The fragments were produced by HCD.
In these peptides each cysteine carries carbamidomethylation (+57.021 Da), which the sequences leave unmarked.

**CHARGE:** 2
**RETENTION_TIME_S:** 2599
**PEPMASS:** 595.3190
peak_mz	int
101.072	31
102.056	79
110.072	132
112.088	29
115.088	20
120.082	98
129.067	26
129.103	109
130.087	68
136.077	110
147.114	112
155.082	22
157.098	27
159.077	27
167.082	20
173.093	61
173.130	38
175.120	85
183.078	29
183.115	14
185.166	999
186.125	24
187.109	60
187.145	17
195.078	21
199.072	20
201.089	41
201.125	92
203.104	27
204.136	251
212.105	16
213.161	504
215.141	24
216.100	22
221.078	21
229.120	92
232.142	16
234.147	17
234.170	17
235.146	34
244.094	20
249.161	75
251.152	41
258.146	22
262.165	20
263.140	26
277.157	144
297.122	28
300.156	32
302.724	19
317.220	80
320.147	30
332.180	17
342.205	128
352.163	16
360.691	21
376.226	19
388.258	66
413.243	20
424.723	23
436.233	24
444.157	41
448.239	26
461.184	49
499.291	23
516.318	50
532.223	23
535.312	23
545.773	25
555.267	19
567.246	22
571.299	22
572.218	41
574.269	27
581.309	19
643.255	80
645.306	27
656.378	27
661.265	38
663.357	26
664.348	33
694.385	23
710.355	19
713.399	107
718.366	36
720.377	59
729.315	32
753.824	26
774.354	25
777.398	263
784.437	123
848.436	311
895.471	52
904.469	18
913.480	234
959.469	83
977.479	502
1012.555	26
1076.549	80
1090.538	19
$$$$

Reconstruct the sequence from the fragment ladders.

Since the precursor at m/z 595.3190 has charge 2+, its neutral mass is 1188.623 Da.

y ladder (C-terminus first), start = water + proton (19.018):
y1 147.114: +128.096 = K
y2 204.136: +57.022 = G
y3 317.220: +113.084 = L/I
y4 388.258: +71.038 = A
y5 516.318: +128.060 = Q
y6 663.357: +147.039 = M(+15.99)
y7 720.377: +57.020 = G
y8 777.398: +57.021 = G
y9 848.436: +71.038 = A
y10 977.479: +129.043 = E
y11 1076.549: +99.070 = V
Last y -> MH+ (whole peptide): 113.08 = L/I

The b series goes from the N-terminus, and its starting value is a proton (1.007):
b2 213.161: +212.154 = tentatively L/I + V, order unknown
b3 342.205: +129.044 = E
b4 413.243: +71.038 = A

IVEAGGM[Oxidation]QALGK is the matched peptide, and its calculated mass is 1188.617 Da. Telling L from I takes more than these masses.

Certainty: confident, 99%
Matched peaks:
185.166: a2
213.161: b2
977.479: y10
848.436: y9
777.398: y8
204.136: y2
913.480: y10-CH4SO
342.205: b3
784.437: y9-CH4SO
147.114: y1
129.103: y1-H2O
713.399: y8-CH4SO
201.125: internal VE-CO
229.120: internal VE
959.469: y10-H2O
317.220: y3
1076.549: y11
102.056: immonium E
130.087: y1-NH3
388.258: y4
173.093: internal EA-CO
187.109: y2-NH3
720.377: y7
516.318: y5
201.089: internal EA
300.156: internal VEA
101.072: immonium Q
183.078: internal EA-H2O
656.378: y7-CH4SO
129.067: internal AG
1012.555: y11-CH4SO
663.357: y6
186.125: y2-H2O
424.723: y9 2+
499.291: y5-NH3
360.691: y7 2+
413.243: b4
332.180: y6 2+